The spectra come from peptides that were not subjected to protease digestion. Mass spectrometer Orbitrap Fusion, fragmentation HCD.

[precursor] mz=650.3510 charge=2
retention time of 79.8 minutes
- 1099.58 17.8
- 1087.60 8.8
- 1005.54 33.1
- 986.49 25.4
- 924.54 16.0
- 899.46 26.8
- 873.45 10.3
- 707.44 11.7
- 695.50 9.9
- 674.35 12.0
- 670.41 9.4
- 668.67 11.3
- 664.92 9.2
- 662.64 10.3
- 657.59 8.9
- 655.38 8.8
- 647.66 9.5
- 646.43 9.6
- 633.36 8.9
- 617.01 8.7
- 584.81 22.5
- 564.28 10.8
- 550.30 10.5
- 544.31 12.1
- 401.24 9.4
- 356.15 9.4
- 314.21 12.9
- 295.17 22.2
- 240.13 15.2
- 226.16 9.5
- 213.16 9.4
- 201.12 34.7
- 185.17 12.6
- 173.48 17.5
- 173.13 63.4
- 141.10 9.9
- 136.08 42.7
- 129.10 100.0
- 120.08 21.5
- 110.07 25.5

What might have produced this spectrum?
  SLLSPEHLQYL - 99%

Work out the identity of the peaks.
m/z 110.07: imm H
m/z 136.08: imm Y
m/z 173.13: a_2
m/z 201.12: b_2
m/z 295.17: y_2
m/z 314.21: b_3
m/z 401.24: b_4
m/z 550.30: y_9++
m/z 584.81: b_10++
m/z 899.46: y_7
m/z 986.49: y_8
m/z 1005.54: b_9
m/z 1099.58: y_9

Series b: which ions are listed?
b2, b3, b4, b9 and b10.

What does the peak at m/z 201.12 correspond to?
What appears at m/z 201.12 is b_2, namely the first 2 residues (SL), charge 1+.

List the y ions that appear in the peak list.
y2, y7, y8 and y9.